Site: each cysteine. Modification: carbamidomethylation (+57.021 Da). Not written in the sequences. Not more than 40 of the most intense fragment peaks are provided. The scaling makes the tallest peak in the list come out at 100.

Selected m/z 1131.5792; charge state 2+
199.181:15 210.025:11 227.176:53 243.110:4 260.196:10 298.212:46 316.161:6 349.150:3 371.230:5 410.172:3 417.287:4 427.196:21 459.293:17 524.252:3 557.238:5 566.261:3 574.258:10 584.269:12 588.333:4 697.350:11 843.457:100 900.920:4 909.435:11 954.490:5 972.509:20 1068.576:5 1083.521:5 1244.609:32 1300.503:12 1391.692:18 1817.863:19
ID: ILAFPSNQFGSQEPGTEAQIK (very strong, 99%)
Theoretical neutral mass: 2261.1328 Da
Precursor error: +4.9 ppm
Explained intensity: 86%
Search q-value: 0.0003
Source protein: phospholipid-hydroperoxide glutathione peroxidase (gpx4a, A0A1S3MM00)
Protein's organism: Salmo salar
Peak annotations: 260.196 = y2, 459.293 = y4, 588.333 = y5, 843.457 = y8, 972.509 = y9, 1244.609 = y12, 1391.692 = y13, 1817.863 = y17, 909.435 = y17++, 227.176 = b2, 298.212 = b3, 371.230 = y3-NH3, 954.490 = y9-H2O, 1083.521 = y10-NH3, 900.920 = y17-NH3++, 199.181 = a2, 243.110 = int NQ, 427.196 = int PSNQ, 574.258 = int PSNQF, 584.269 = int PGTEAQ

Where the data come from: Species sampled: Salmo salar. Enzyme used for proteolysis: trypsin. The spectra were recorded on Q Exactive.